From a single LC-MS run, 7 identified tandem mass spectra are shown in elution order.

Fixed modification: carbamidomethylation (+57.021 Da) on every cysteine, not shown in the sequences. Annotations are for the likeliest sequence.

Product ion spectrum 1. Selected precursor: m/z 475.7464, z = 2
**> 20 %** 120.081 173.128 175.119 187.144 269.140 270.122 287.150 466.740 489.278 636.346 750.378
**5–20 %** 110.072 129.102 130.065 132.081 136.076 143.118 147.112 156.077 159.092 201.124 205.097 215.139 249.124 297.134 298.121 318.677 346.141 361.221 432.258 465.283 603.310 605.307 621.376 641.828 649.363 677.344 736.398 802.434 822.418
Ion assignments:
175.119: y1
361.221: y3
432.258: y4
489.278: y5
636.346: y6
318.677: y6(2+)
822.418: y7
297.134: b2-H2O
298.121: b2-NH3
287.150: a2
466.740: precursor-H2O(2+)
205.097: internal-FG
120.081: F immonium
159.092: W immonium
Match: QWFGASVR
Estimated probability: 0.98

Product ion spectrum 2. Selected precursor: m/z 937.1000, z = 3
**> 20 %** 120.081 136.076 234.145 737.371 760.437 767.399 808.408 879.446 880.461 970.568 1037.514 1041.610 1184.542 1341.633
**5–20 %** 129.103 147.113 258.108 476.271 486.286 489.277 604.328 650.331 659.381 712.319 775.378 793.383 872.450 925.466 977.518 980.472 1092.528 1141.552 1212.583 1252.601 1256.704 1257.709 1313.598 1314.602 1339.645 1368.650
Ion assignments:
147.113: y1
476.271: y4
650.331: y6
737.371: y7
808.408: y8
879.446: y9
980.472: y10
1037.514: y11
1184.542: y12
1313.598: y13
793.383: b6
977.518: b8
1092.528: b9
1368.650: b11
129.103: y1-H2O
712.319: y14-H2O(2+)
775.378: b6-H2O
258.108: internal-EQ
120.081: F immonium
136.076: Y immonium
1314.602: y13+i
Match: EKLCYVALDFEQEM[Oxidation]GTAASSSSLEK
Estimated probability: 0.99
Likely co-fragmented peptide: VPTHIVDYSEAEQSDEQLYQEISK/3 at m/z 936.78, with y2 234.145, y5 604.328, b10 1141.552, b11 1212.583, y10 1252.601, y11 1339.645, b12 1341.633

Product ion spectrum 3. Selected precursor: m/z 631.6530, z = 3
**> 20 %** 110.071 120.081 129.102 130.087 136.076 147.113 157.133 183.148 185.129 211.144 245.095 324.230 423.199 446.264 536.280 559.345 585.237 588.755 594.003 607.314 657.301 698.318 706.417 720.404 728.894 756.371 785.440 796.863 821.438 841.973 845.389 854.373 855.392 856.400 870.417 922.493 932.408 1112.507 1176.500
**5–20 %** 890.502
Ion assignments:
147.113: y1
446.264: y4
559.345: y5
706.417: y6
821.438: y7
922.493: y8
657.301: b5
756.371: b6
870.417: b7
129.102: y1-H2O
130.087: y1-NH3
110.071: H immonium
120.081: F immonium
136.076: Y immonium
Match: LNEHYVNTTDFLDAIK
Estimated probability: 0.99
Likely co-fragmented peptide: AIADHVLPM[Oxidation]SFLDCYK/3 at m/z 632.64, with b2 185.129, y4 585.237, y5 698.318, b7 720.404, y6 845.389

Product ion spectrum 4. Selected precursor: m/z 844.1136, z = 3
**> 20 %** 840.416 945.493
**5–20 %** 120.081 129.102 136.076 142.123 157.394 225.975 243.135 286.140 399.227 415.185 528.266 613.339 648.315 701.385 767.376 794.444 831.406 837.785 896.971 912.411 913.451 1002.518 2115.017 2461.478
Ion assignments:
701.385: y6
913.451: y8
840.416: y14(2+)
896.971: y15(2+)
945.493: y16(2+)
286.140: b3
399.227: b4
528.266: b5
129.102: y1-H2O
831.406: y14-H2O(2+)
243.135: internal-IE
767.376: internal-PPWEEK
Match: GDLIEIPLPPWEEKPDEPTNIK
Estimated probability: 0.90

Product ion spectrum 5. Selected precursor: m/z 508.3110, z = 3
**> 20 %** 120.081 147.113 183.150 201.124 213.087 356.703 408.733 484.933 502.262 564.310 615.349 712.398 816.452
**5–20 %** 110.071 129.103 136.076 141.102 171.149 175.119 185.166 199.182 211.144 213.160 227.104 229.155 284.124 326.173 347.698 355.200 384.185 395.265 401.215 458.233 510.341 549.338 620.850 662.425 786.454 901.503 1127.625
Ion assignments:
175.119: y1
401.215: y3
502.262: y4
615.349: y5
712.398: y6
356.703: y6(2+)
213.160: b2
384.185: y3-NH3
347.698: y6-H2O(2+)
185.166: a2
Match: VLLATLSIPITPER
Estimated probability: 0.90

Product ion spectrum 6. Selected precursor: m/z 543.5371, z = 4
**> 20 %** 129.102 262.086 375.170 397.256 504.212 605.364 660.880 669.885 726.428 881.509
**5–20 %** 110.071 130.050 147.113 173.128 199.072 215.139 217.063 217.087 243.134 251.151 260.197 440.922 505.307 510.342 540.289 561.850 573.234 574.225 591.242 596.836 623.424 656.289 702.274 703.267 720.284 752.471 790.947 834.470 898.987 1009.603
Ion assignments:
147.113: y1
260.197: y2
397.256: y3
510.342: y4
623.424: y5
752.471: y6
881.509: y7
1009.603: y8
505.307: y8(2+)
561.850: y9(2+)
605.364: y10(2+)
669.885: y11(2+)
726.428: y12(2+)
790.947: y13(2+)
834.470: y14(2+)
898.987: y15(2+)
262.086: b2
375.170: b3
504.212: b4
591.242: b5
720.284: b6
129.102: y1-H2O
660.880: y11-H2O(2+)
573.234: b5-H2O
656.289: b6-CH4SO
702.274: b6-H2O
703.267: b6-NH3
215.139: internal-LE-CO
243.134: internal-LE
251.151: internal-IH
110.071: H immonium
Match: M[Oxidation]NLESEIESLKEELIHLK
Estimated probability: 0.99

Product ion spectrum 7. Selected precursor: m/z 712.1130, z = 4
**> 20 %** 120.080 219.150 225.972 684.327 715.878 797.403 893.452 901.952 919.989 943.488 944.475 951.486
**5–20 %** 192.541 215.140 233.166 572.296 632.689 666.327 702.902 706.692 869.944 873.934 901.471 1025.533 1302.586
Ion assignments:
943.488: y7
666.327: y10(2+)
715.878: y11(2+)
901.952: y15(2+)
951.486: y16(2+)
684.327: b6
797.403: b7
944.475: b8
893.452: y15-NH3(2+)
1025.533: b9-H2O
869.944: b16-NH3(2+)
120.080: F immonium
Match: DKEPDVLFVGDSLVQLM[Oxidation]HQFGIWR
Estimated probability: 0.90

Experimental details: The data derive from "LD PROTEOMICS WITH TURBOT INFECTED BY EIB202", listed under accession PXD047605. Organism(s): Scophthalmus maximus. The sample: material: liver lipid droplets; time: 48 hours post-injection; treatment: PBS injection (control). Enzyme used for proteolysis: trypsin. Measured on Q Exactive HF (HCD).